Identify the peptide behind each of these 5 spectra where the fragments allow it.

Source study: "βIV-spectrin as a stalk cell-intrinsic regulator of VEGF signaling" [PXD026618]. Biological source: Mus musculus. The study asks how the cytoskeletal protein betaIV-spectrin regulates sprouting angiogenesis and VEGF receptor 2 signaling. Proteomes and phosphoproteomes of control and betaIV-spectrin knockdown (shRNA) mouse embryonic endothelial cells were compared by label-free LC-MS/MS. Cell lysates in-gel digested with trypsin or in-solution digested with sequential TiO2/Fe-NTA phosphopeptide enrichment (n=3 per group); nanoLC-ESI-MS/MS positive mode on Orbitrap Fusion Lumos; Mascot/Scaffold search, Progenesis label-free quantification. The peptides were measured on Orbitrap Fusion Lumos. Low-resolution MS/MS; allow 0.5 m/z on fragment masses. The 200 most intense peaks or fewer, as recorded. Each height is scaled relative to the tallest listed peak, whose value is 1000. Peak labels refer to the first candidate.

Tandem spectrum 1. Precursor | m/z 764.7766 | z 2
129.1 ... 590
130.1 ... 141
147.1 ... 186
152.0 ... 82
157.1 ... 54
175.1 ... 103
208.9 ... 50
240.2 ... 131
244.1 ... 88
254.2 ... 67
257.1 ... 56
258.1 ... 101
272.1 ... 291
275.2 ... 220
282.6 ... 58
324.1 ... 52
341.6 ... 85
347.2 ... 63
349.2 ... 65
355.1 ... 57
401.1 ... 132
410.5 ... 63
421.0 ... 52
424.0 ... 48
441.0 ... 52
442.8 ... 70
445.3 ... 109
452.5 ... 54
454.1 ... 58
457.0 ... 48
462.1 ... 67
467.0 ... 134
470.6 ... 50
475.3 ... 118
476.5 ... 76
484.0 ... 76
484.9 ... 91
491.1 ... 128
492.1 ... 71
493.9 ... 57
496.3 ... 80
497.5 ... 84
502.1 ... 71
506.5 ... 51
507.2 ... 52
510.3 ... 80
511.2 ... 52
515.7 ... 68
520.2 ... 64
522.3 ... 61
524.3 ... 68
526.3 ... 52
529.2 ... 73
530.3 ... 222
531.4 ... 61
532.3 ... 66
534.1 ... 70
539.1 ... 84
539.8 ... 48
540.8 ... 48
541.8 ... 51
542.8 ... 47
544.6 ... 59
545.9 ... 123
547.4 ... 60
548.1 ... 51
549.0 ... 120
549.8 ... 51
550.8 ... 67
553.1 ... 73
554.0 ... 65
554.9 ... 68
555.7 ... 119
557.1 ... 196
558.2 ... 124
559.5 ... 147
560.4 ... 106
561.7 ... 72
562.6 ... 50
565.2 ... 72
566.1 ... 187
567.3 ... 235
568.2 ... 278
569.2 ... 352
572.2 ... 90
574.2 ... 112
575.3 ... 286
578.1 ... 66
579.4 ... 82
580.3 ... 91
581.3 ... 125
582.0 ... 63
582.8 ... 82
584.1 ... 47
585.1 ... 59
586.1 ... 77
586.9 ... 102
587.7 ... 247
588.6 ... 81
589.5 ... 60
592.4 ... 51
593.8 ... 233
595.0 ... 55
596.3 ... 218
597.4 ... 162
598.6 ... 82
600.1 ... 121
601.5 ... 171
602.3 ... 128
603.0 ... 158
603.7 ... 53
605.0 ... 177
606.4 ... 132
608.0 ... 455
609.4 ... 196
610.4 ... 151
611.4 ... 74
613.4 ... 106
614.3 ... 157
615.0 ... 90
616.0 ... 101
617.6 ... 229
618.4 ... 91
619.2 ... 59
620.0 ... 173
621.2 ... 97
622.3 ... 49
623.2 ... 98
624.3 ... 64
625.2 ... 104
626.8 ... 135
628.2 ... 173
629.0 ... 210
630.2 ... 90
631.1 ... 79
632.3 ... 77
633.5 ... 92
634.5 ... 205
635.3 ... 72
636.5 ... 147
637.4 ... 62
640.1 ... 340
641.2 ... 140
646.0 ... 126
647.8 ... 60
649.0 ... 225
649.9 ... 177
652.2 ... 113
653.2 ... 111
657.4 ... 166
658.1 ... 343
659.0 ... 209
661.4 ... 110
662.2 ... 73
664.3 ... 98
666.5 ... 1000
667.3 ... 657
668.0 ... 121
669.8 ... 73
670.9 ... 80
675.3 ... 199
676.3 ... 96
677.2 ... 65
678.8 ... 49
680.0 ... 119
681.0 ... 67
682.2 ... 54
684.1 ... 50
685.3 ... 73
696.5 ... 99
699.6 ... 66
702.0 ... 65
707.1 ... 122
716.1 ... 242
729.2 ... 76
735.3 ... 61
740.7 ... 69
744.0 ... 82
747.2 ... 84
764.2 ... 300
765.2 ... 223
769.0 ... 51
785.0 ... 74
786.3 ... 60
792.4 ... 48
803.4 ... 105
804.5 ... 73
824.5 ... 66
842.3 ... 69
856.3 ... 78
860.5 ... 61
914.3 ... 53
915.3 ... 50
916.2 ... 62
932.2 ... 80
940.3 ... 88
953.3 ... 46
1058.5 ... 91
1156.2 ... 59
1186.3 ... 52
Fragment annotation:
147.1,y1
275.2,y2
491.1,y4
606.4,y5
628.2,b5
129.1,y1-H2O
675.3,y6-H3PO4
803.4,y7-H3PO4
272.1,b3-H3PO4
401.1,b4-H3PO4
530.3,b5-H3PO4
658.1,b6-H3PO4
940.3,b8-H3PO4
1156.2,b10-H3PO4
600.1,a5
676.3,y6-H3PO4 13C
Likeliest peptide: S(ph)DSEEKS(ph)DSEKK
Confidence: 65%
Also possible: SDS(ph)EEKS(ph)DSEKK, 35%
The site of the modification is ambiguous.

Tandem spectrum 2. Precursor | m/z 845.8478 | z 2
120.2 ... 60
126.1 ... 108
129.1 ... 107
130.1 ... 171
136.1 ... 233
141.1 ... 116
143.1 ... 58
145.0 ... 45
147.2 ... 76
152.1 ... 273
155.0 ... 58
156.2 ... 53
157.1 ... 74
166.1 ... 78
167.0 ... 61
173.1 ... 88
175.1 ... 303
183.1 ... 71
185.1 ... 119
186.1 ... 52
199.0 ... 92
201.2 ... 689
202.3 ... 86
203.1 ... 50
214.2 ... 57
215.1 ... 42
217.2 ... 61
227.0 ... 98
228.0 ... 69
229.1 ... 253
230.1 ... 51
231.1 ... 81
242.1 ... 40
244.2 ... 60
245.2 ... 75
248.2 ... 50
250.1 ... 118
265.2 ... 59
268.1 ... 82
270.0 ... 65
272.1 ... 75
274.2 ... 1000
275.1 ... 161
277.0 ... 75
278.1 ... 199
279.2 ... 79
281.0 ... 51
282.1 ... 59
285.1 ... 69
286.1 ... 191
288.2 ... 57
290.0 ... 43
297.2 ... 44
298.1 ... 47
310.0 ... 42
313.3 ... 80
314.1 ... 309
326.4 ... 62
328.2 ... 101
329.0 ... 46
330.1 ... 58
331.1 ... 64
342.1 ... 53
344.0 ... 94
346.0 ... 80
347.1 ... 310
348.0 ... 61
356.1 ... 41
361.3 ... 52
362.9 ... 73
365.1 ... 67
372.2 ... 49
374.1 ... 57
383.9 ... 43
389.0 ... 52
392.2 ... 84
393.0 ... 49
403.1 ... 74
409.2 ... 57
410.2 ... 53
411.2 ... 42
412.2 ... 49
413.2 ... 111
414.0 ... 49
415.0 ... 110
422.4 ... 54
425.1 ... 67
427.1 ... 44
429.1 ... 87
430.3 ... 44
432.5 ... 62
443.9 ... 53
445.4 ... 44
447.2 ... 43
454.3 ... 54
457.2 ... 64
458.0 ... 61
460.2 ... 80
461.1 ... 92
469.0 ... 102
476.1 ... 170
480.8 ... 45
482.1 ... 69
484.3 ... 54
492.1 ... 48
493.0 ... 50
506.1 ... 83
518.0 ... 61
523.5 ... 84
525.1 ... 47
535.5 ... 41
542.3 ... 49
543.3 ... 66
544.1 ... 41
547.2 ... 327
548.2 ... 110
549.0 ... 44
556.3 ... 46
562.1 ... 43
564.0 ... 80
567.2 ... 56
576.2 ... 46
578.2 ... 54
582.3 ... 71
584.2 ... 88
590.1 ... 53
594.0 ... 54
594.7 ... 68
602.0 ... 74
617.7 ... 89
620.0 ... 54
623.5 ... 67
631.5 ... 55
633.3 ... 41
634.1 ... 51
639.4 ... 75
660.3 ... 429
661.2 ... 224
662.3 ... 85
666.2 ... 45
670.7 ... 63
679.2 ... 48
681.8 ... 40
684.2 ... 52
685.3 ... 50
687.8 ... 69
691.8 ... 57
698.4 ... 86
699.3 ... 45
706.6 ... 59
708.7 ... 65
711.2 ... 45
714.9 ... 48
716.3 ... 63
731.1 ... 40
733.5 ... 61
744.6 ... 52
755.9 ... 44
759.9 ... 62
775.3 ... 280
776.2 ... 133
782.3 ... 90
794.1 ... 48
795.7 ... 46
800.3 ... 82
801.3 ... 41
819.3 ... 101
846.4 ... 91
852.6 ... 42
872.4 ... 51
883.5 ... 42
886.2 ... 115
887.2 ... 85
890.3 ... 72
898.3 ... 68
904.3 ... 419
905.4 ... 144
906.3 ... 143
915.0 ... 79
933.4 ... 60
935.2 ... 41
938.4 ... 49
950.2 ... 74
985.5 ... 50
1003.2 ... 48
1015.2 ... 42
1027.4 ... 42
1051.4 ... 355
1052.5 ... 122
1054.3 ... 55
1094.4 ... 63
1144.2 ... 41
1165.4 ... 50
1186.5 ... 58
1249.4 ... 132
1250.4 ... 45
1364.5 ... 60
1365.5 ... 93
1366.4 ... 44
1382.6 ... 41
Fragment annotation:
175.1,y1
274.2,y2
476.1,y4
547.2,y5
660.3,y6
775.3,y7
904.3,y8
1051.4,y9
229.1,b2
344.0,b3
157.1,y1-H2O
1364.5,y12-H3PO4
413.2,b4-H3PO4
542.3,b5-H3PO4
898.3,b7-H2O
933.4,b8-H3PO4
201.2,a2
548.2,y5 13C
661.2,y6 13C
776.2,y7 13C
905.4,y8 13C
1052.5,y9 13C
Likeliest peptide: DLDS(ph)EFEDLASDVR
Confidence: 99%
Error: +2.3 ppm
Stretches of unproven order: D1-L2, S4-E5, S11-D12

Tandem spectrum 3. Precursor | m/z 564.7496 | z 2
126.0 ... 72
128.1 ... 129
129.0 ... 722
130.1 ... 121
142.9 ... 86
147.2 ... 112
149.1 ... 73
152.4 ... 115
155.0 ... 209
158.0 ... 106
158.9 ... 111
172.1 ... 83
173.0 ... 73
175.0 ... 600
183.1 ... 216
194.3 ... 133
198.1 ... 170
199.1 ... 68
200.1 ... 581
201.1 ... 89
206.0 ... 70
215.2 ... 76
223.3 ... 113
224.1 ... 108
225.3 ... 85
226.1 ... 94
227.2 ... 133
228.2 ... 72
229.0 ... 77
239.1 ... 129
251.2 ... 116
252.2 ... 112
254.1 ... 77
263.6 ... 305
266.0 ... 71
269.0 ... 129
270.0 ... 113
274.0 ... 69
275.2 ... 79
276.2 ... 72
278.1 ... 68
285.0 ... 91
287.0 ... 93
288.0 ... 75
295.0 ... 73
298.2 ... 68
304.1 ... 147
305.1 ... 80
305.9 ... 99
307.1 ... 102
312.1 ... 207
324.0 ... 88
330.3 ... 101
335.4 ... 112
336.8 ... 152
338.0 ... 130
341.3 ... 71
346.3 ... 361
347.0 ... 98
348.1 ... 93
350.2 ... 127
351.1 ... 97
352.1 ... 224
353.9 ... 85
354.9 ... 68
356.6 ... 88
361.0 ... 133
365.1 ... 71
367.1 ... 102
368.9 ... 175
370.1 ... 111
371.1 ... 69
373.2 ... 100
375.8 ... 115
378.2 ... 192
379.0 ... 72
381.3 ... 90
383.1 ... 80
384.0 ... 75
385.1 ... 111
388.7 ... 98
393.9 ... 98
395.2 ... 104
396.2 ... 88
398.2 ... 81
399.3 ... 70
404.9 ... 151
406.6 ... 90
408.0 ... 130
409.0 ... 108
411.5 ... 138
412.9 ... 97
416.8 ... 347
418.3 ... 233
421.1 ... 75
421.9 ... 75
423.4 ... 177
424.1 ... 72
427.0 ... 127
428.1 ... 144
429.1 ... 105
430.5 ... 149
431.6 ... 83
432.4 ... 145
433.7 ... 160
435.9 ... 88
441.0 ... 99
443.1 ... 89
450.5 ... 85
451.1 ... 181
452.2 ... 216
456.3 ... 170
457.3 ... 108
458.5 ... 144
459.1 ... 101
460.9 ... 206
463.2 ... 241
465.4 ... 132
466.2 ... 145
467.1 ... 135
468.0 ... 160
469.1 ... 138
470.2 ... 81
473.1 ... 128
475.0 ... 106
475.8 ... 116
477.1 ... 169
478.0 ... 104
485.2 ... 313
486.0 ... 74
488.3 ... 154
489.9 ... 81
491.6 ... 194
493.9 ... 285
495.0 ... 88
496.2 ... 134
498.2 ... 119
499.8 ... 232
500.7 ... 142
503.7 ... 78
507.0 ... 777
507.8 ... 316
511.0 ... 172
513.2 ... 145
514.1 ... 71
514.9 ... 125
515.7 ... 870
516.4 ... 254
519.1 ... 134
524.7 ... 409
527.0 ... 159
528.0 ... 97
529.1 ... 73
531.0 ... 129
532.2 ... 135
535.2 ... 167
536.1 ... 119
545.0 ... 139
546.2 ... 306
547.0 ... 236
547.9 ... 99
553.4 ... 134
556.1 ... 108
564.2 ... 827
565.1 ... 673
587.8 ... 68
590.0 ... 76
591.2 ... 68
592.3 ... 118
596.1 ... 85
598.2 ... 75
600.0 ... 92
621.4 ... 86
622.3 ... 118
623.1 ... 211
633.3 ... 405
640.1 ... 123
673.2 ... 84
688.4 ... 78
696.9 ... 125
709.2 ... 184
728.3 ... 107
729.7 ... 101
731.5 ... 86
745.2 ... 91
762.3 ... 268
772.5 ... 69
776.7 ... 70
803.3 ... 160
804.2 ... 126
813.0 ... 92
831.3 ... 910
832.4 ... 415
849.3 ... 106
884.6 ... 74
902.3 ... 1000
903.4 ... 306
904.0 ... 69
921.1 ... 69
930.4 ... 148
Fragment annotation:
175.0,y1
304.1,y2
546.2,y4
633.3,y5
762.3,y6
200.1,b2
367.1,b3
496.2,b4
831.3,y7-H3PO4
902.3,y8-H3PO4
183.1,b2-NH3
398.2,b4-H3PO4
485.2,b5-H3PO4
515.7,parent-H3PO4²⁺
832.4,y7-H3PO4 13C
903.4,y8-H3PO4 13C
Likeliest peptide: KAS(ph)ESELER
Confidence: 98%
Error: -1.2 ppm
Stretches of unproven order: K1-A2, E6-L7

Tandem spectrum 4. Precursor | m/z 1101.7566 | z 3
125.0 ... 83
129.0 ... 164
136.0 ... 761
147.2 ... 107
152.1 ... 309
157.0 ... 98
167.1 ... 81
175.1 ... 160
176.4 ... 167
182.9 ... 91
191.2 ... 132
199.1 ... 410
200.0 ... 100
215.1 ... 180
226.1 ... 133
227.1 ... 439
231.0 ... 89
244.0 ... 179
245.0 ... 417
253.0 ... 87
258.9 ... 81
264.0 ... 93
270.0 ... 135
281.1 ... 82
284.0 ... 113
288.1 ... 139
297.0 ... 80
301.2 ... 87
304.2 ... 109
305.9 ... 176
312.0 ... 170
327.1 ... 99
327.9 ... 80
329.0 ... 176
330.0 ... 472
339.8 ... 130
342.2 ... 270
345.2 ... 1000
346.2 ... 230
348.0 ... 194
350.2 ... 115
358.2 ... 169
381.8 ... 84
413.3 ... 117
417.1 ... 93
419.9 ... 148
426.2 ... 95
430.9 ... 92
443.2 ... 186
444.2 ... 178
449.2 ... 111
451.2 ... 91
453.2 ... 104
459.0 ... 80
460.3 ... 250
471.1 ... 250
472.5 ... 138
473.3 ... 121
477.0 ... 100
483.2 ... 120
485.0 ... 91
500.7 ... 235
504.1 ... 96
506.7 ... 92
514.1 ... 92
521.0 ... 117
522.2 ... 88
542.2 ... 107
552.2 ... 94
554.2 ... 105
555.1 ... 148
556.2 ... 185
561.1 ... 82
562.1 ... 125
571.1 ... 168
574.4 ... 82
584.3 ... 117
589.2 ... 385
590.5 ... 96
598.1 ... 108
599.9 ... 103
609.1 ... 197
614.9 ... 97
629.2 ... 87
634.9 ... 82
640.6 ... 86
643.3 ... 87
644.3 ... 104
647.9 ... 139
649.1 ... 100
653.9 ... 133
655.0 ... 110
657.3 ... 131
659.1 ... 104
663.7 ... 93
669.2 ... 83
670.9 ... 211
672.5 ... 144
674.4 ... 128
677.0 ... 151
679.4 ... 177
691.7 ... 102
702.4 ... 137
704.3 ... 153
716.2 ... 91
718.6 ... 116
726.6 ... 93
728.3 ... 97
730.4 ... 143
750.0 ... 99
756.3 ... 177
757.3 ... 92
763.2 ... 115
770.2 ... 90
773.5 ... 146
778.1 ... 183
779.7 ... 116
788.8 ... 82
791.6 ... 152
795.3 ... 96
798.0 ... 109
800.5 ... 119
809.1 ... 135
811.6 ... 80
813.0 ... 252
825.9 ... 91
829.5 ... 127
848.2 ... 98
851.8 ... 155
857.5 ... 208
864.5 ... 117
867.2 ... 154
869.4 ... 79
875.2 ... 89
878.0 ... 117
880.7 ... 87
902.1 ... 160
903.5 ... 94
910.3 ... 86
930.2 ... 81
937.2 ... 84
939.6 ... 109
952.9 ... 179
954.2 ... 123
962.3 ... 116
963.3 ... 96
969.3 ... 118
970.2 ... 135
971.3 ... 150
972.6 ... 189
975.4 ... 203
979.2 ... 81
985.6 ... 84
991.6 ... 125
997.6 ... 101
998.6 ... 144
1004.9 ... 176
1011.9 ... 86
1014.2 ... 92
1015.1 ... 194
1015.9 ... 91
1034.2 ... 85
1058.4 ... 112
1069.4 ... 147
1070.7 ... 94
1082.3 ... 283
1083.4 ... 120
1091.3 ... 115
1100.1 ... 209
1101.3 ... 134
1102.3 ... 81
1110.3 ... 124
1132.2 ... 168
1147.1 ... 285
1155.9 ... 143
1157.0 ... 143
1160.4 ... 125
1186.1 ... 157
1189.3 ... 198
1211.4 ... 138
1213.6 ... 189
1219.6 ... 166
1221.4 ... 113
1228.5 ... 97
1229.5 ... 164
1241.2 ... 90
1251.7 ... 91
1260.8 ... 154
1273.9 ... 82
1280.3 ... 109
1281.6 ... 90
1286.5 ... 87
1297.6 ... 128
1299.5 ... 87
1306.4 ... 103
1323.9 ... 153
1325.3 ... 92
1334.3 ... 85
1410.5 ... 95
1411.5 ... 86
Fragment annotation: nothing assigned
Likeliest peptide: unassigned

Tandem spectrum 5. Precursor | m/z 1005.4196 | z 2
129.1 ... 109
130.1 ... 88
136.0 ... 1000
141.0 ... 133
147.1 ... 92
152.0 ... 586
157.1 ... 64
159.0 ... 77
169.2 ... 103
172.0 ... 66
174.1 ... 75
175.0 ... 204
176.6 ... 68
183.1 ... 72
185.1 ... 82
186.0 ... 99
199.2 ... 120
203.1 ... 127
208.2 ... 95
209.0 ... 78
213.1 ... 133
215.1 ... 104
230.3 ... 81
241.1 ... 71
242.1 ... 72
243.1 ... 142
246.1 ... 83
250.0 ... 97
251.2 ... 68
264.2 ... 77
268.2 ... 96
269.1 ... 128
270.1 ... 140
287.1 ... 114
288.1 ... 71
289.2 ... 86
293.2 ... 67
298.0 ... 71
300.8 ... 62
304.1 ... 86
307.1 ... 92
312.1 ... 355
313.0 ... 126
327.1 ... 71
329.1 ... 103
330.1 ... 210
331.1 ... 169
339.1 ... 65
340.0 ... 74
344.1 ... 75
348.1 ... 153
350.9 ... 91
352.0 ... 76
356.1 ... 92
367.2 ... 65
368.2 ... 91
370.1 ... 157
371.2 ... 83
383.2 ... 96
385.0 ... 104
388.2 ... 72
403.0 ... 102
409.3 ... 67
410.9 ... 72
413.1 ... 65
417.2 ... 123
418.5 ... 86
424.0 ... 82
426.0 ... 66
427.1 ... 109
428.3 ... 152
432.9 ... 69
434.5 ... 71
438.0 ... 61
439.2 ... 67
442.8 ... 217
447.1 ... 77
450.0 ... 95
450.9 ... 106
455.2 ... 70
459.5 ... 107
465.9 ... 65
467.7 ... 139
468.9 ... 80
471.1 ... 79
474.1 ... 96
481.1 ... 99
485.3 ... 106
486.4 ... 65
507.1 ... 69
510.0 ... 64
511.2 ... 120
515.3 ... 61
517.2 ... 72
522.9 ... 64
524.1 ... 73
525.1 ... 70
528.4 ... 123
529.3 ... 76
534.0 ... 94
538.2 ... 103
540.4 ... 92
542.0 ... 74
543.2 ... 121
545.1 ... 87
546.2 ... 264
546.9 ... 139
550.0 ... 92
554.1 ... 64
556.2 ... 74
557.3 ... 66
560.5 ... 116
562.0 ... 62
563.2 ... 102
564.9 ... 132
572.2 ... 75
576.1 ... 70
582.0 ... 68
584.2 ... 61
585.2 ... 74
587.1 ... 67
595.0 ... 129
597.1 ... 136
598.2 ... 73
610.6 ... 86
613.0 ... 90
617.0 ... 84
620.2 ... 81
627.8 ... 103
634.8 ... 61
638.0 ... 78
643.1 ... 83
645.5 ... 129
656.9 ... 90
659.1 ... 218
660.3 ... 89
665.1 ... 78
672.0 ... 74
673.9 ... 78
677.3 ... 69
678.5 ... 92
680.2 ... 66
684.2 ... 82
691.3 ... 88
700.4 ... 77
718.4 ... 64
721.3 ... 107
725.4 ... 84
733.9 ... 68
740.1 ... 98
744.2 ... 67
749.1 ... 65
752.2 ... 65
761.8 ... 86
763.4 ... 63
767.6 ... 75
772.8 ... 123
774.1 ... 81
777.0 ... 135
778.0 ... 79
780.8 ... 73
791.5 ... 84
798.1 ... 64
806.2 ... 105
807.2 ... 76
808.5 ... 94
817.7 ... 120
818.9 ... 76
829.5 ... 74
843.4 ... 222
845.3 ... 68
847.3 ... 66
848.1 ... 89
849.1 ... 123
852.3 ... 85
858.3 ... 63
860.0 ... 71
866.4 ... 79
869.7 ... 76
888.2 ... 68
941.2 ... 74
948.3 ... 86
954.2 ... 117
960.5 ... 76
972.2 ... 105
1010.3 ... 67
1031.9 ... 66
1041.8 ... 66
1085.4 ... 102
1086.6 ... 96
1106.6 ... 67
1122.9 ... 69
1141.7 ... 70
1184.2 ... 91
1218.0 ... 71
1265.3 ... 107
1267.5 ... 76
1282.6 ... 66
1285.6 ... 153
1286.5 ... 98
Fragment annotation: nothing assigned
Likeliest peptide: unknown